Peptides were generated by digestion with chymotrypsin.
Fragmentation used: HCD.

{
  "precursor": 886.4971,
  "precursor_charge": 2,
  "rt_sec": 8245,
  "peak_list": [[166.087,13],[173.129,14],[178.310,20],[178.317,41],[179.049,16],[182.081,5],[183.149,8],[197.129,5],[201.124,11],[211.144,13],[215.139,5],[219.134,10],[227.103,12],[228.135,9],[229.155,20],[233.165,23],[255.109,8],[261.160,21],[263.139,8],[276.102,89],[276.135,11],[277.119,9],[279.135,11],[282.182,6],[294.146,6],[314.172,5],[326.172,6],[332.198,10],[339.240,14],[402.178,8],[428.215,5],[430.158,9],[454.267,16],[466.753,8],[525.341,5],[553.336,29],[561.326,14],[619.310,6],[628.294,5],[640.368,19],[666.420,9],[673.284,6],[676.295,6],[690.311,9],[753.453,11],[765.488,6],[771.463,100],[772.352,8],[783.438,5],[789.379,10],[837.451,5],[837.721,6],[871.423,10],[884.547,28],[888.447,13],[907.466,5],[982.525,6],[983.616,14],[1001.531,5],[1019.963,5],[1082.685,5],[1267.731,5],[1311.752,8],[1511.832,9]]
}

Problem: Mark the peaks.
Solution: y2-H2O+ at 201.124, y2+ at 219.134, a2+ at 233.165, b2+ at 261.160, DVV internal at 314.172, b3+ at 332.198, PLK internal at 339.240, NDVV internal at 428.215, AEND internal at 430.158, PLKD internal at 454.267, PLKDV internal at 553.336, y5+ at 561.326, PLKDVS internal at 640.368, b6-NH3+ at 673.284, b6+ at 690.311, y7-H2O+ at 753.453, y7+ at 771.463, b7-NH3+ at 772.352, b7+ at 789.379, b8-NH3+ at 871.423, y8+ at 884.547, b8+ at 888.447, y9+ at 983.616, b9+ at 1001.531, y10+ at 1082.685, y12+ at 1311.752, y14+ at 1511.832

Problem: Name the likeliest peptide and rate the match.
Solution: IFAENDVVIPLKDVSL
Confidence: confident
Close rivals: none found

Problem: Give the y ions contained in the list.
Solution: y2, y5, y7, y8, y9, y10, y12 and y14.

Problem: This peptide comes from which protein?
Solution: Carboxymethylenebutenolidase homolog (CMBL, Q96DG6), residues 174 to 189.

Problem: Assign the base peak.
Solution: The ion y7+ accounts for m/z 771.463: the last 7 residues (PLKDVSL), charge 1+.